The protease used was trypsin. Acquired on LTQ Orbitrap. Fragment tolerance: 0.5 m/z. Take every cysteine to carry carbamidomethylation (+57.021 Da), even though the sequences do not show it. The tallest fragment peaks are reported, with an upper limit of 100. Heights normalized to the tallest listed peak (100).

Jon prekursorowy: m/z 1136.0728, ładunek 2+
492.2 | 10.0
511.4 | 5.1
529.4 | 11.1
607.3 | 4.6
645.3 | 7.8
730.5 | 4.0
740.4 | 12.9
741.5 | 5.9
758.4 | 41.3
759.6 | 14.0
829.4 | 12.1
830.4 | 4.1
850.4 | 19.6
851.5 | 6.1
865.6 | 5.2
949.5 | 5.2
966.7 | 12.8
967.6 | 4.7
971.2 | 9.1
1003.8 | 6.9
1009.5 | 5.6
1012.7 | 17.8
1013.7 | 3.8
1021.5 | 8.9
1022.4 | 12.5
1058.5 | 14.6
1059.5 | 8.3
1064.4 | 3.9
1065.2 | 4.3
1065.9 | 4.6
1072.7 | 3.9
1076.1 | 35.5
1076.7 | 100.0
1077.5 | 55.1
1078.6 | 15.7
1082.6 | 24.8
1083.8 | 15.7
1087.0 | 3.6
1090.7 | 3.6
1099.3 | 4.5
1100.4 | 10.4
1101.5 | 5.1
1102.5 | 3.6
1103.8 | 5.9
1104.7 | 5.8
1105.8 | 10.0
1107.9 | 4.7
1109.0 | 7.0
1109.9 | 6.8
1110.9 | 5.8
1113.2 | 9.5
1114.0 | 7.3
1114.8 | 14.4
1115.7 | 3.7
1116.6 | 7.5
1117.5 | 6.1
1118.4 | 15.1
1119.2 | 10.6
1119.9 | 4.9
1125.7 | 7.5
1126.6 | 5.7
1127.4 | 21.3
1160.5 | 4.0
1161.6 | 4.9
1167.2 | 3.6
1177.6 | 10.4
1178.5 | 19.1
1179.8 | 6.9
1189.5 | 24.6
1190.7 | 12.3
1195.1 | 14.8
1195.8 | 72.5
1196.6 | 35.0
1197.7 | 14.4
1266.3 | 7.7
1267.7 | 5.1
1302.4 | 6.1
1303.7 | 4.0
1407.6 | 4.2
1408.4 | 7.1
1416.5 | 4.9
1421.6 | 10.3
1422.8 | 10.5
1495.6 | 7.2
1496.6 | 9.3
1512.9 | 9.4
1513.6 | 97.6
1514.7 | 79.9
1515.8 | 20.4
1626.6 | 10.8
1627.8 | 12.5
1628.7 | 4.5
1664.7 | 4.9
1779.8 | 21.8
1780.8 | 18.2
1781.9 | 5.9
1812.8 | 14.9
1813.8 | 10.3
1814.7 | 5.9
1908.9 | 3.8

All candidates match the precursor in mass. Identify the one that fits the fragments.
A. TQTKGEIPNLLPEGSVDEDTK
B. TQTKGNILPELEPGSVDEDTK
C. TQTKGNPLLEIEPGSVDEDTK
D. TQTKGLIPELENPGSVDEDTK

Option A.

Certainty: 99%
Annotation: y4 = 492.2; y5 = 607.3; b6 = 645.3; a7 = 730.5; b7-H2O = 740.4; b7 = 758.4; b7 isotope = 759.6; y8 = 850.4; y8 isotope = 851.5; y18++ = 971.2; b19++ or y19-H2O++ = 1012.7; y19++ = 1021.5; y10-H2O = 1058.5; y10-H2O isotope = 1059.5; y10 = 1076.7; b10 = 1082.6; b10 isotope = 1083.8; b11-H2O = 1177.6; y11 = 1189.5; b11 = 1195.8; b11 isotope = 1196.6; b13 = 1421.6; b13 isotope = 1422.8; y14-H2O = 1495.6; y14-NH3 = 1496.6; y14 = 1513.6; y14 isotope = 1514.7; y15 = 1626.6; y15 isotope = 1627.8; b16 = 1664.7; b17 = 1779.8; b17 isotope = 1780.8; y17 = 1812.8; y17 isotope = 1813.8; b18 = 1908.9